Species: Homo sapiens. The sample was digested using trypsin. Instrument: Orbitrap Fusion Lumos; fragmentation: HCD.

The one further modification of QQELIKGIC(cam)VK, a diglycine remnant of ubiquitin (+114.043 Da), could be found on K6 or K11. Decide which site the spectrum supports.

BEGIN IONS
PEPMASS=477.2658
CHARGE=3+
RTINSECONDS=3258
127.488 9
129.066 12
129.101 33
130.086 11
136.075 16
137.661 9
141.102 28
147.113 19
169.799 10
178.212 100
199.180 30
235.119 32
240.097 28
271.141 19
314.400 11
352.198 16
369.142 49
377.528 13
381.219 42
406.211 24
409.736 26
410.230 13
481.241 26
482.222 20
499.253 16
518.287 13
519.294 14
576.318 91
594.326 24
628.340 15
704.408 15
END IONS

The ion evidence from y_1 at 147.113, y_3 at 406.211 and y_4 at 519.294 matches a modified K6 and not a modification on K11. The site is K6, and the peptide is written QQELIK(gg)GIC(cam)VK.

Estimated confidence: 99%
Peaks accounted for:
129.101 → y_1-H2O
130.086 → y_1-NH3
147.113 → y_1
240.097 → b_2-NH3
369.142 → b_3-NH3
406.211 → y_3
409.736 → y_6++
481.241 → b_4-H2O
482.222 → b_4-NH3
499.253 → b_4
519.294 → y_4
576.318 → y_5
594.326 → b_5-H2O